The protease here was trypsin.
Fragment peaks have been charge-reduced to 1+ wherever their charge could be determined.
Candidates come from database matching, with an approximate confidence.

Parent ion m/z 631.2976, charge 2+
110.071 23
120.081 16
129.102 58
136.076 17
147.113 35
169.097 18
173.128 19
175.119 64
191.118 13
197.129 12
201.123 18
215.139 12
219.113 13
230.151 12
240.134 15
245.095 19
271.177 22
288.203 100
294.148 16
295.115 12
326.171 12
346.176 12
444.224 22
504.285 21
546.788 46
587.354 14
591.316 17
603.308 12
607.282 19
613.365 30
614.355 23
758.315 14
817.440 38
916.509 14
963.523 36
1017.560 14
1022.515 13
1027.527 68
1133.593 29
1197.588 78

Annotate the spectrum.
{"147.113": "y1", "294.148": "y2", "504.285": "y4", "591.316": "y5", "1027.527": "y9", "758.315": "b7", "129.102": "y1-H2O", "230.151": "y2-CH4SO", "963.523": "y9-CH4SO", "607.282": "b6-CH4SO", "110.071": "Imm-H"}

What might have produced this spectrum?
SM[Oxidation]HDALSPLM[Oxidation]K
How sure: confident

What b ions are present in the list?
b7.

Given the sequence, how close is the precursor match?
Calculated m/z 631.2994 implies an error of -2.8 ppm.